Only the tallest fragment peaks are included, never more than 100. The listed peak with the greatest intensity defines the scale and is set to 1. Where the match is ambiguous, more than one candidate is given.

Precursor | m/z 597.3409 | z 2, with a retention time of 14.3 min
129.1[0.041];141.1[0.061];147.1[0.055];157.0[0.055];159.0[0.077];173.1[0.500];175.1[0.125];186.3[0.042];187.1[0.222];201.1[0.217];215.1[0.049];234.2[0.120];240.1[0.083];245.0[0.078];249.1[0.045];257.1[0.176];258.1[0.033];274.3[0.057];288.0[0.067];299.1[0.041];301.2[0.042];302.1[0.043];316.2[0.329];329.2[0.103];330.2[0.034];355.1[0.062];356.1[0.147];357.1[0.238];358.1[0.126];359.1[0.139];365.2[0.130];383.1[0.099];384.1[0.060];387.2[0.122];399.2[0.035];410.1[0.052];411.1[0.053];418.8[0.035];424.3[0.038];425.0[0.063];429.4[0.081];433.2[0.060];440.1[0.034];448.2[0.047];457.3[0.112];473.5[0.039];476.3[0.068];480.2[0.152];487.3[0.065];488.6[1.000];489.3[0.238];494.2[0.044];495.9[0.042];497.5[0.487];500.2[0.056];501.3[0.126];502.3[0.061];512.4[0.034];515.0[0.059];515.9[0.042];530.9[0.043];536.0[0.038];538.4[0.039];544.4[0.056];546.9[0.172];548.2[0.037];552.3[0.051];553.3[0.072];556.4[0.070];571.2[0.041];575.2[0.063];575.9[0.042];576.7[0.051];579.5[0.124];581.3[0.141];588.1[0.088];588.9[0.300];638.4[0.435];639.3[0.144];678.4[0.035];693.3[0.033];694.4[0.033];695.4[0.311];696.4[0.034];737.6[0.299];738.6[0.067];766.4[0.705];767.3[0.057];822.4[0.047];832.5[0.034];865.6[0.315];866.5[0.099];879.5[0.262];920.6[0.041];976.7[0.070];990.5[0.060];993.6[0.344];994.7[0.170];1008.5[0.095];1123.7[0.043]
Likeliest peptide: TVQQVHNLVR
Confidence: almost certain, 99%
Other possibilities: nothing close
Modifications: none
Calculated monoisotopic mass: 1192.6677 Da
Share of listed intensity explained: 36%
Bond coverage: 9 of 9
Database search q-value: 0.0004
Taxon: Ruminiclostridium cellulolyticum
Measured neutral mass: 1192.667 Da
Peak labels:
ion	m/z
a2	173.1
y1	175.1
b2	201.1
y2-NH3	257.1
y2	274.3
a3	301.2
b3	329.2
y3	387.2
b4	457.3
y8^2	497.5
y4	501.3
b5-H2O	538.4
y9^2	546.9
b5	556.4
y5	638.4
y5+i	639.3
b6	693.3
y6	737.6
y6+i	738.6
y7	865.6
y7+i	866.5
b8	920.6
y8	993.6
y8+i	994.7

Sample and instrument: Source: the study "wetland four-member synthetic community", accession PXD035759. Conditions of this sample: organism: Ruminiclostridium cellulolyticum + Desulfovibrio vulgaris + Methanospirillum hungatei + Methanosaeta concilii; strain: H10 + Hildenborough + JF-1 + GP6; material: cells (quad-culture cell pellet); medium: modified VM medium with 10 g/L cellulose. Proteins were proteolysed with trypsin. Recorded with HCD fragmentation (instrument: LTQ Orbitrap Elite). MS2 resolution: low (0.5 m/z tolerance).